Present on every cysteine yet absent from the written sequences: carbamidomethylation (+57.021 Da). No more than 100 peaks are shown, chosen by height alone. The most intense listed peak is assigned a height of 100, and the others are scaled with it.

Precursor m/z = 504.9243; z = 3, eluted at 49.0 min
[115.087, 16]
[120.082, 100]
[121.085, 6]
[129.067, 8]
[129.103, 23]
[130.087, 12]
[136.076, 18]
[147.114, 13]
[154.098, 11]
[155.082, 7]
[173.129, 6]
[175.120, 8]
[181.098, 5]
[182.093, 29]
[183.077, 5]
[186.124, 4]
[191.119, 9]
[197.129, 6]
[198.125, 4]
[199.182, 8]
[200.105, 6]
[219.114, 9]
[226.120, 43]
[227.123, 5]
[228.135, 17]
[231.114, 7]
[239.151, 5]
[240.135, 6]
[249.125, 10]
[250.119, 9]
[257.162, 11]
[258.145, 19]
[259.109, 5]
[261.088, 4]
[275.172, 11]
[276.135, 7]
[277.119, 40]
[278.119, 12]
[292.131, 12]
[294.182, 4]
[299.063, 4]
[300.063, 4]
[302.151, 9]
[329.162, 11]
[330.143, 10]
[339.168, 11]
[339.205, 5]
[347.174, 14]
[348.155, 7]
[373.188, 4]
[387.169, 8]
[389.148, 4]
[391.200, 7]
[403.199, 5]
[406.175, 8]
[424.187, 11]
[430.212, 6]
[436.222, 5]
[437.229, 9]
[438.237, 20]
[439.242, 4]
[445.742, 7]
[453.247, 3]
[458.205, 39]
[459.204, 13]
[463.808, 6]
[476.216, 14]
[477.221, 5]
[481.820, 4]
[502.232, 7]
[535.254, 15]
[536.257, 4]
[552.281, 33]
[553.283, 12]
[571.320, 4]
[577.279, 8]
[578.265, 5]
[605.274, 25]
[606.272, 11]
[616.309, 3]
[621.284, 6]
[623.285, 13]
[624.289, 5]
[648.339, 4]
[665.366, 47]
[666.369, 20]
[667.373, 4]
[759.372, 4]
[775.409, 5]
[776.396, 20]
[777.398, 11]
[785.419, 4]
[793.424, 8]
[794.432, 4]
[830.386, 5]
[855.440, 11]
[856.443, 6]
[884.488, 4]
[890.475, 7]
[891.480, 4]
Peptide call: QAFEFPQINYQK
Probability: 0.99
Mods: none | Elemental formula: C71H101N17O20 | Monoisotopic mass: 1511.7409 Da | Mass error: +6.7 ppm | Share of listed intensity explained: 77% | Source protein: Retinoid isomerohydrolase (RPE65, Q16518) | Residues: 414-425 | Organism: Homo sapiens | Precursor neutral mass: 1511.751 Da | Order taken from the database: Q1-A2
Ions assigned: 147.11: y1 +K; 275.17: y2 +Q; 438.24: y3 +Y; 552.28: y4 +N; 665.37: y5 +I; 793.42: y6 +Q; 890.48: y7 +P; 445.74: y7 2+; 200.11: b2 +QA; 347.17: b3 +F; 476.22: b4 +E; 623.29: b5 +F; 129.10: y1-H2O; 130.09: y1-NH3; 257.16: y2-H2O; 258.15: y2-NH3; 535.25: y4-NH3; 648.34: y5-NH3; 776.40: y6-NH3; 437.23: y7-NH3 2+; 182.09: b2-H2O; 183.08: b2-NH3; 329.16: b3-H2O; 330.14: b3-NH3; 458.21: b4-H2O; 605.27: b5-H2O; 830.39: b7-H2O; 191.12: internal AF-CO; 198.13: internal PQ-CO; 219.11: internal AF; 226.12: internal PQ; 228.14: internal IN; 249.13: internal FE-CO; 259.11: internal FE-H2O; 277.12: internal FE; 292.13: internal YQ; 339.21: internal PQI; 348.16: internal AFE; 373.19: internal FPQ; 391.20: internal INY; 406.18: internal NYQ; 424.19: internal FEF; 453.25: internal PQIN; 502.23: internal EFPQ; 616.31: internal PQINY; 120.08: immonium F; 136.08: immonium Y; 121.09: immonium F isotope; 227.12: internal PQ isotope; 439.24: y3 isotope; 459.20: b4-H2O isotope; 477.22: b4 isotope; 536.26: y4-NH3 isotope; 553.28: y4 isotope; 606.27: b5-H2O isotope; 624.29: b5 isotope; 666.37: y5 isotope; 667.37: y5 2nd isotope; 777.40: y6-NH3 isotope; 794.43: y6 isotope; 891.48: y7 isotope

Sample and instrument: Species sampled: Homo sapiens. Digested with trypsin. The experiment used HCD for fragmentation.